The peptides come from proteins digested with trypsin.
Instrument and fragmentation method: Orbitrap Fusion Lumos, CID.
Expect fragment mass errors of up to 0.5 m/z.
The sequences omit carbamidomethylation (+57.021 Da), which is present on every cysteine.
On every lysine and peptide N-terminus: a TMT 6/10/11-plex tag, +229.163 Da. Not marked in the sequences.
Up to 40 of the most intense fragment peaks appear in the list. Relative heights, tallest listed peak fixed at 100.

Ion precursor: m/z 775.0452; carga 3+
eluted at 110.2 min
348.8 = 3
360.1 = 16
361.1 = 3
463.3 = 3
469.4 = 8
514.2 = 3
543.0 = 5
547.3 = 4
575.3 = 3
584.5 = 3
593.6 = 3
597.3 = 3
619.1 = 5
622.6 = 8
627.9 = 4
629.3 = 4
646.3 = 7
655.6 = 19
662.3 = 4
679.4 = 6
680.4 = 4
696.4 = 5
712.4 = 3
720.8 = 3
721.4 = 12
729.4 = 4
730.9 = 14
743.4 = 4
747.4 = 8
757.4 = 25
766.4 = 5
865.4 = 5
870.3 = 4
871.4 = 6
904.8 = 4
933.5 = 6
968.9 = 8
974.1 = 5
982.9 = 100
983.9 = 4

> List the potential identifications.
EVTHIQFTSWPDHGVPED
Certainty: 0.99
Could also be: none found

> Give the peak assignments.
y17^2 or b15^2 at 982.9; b15^3 or y17^3 at 655.6; y3 at 360.1; b17^3 at 730.9; b14^3 or y16^3 at 622.6; b4 at 696.4; y8 at 865.4; y3+i at 361.1

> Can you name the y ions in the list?
y3 and y8.